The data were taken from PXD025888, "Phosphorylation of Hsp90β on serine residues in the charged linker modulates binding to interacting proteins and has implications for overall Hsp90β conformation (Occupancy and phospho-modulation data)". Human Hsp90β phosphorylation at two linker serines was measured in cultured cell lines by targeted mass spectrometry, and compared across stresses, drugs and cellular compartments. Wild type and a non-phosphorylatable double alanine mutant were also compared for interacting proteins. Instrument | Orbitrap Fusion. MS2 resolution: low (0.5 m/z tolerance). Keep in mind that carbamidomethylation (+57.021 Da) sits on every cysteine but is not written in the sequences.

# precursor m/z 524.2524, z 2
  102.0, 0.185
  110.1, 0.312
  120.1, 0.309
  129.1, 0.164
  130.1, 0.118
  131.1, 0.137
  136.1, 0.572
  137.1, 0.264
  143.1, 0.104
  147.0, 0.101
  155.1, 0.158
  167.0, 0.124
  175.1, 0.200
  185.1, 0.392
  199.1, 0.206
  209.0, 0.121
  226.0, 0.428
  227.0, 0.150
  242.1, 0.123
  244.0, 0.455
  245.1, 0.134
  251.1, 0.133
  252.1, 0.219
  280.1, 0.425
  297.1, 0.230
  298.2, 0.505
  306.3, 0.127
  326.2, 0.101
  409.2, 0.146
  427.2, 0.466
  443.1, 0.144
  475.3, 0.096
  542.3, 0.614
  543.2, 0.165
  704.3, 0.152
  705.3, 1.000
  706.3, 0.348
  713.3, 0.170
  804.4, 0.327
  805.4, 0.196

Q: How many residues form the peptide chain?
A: It has 8 residues.

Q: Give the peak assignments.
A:
mz,ion
705.3,y5
542.3,y4
136.1,imm. Y
298.2,y2
427.2,y3
244.0,b2
226.0,b2-H2O
280.1,y2-H2O
185.1,y1
706.3,y5 13C
804.4,y6
805.4,y6 13C
102.0,a1
543.2,y4 13C
409.2,y3-H2O
167.0,y1-H2O
326.2,b3-NH3

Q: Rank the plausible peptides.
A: ENVYDELR(+10)
Match confidence: confident

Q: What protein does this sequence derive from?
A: SWI/SNF-related matrix-associated actin-dependent regulator of chromatin subfamily A member 5 (SMARCA5, O60264), residues 967 to 974.

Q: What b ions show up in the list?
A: b2.

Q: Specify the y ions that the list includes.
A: y1, y2, y3, y4, y5 and y6.

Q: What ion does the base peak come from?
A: That's y5 at m/z 705.3, in other words the last 5 residues (YDELR), charge 1+.